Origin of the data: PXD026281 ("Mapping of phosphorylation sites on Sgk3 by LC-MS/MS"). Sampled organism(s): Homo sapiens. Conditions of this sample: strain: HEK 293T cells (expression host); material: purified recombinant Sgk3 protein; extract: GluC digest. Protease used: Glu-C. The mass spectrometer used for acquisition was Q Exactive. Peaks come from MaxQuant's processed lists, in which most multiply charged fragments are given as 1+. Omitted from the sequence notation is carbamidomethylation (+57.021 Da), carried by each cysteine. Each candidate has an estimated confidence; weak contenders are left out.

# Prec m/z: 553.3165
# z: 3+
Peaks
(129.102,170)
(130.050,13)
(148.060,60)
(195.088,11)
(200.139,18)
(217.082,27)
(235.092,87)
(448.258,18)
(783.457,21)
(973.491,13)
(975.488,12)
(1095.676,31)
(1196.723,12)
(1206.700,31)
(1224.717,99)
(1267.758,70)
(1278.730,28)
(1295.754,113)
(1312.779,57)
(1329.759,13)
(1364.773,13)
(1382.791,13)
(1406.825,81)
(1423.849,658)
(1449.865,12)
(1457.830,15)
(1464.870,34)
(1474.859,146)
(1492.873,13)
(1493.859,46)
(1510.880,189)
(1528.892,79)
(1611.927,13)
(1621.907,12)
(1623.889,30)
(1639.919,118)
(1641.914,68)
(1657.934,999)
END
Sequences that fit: {"KAERAARLAKEAKSE": "99%"}
PTMs: none; Molecular formula: C69H124N24O23; Calculated mass: 1656.9271 Da; Precursor error: +0.3 ppm; Cleavages seen: 8 of 14; From protein: Nuclear migration protein nudC (NUDC, Q9Y266); Location: 84-98; Taxon: Homo sapiens; Observed mass: 1656.928 Da; Order not shown by the fragments: K1-A2, R4-R7, L8-K10
Fragment matches: [(130.050, "y(1)-H2O"), (148.060, "y(1)"), (200.139, "b(2)"), (217.082, "y(2)-H2O"), (235.092, "y(2)"), (783.457, "b(7)"), (1095.676, "b(10)"), (1196.723, "a(11)"), (1206.700, "b(11)-H2O"), (1224.717, "b(11)"), (1267.758, "a(12)"), (1278.730, "b(12)-NH3"), (1295.754, "b(12)"), (1329.759, "y(12)"), (1406.825, "b(13)-NH3"), (1423.849, "b(13)"), (1492.873, "b(14)-H2O"), (1493.859, "b(14)-NH3"), (1510.880, "b(14)"), (1657.934, "precursor")]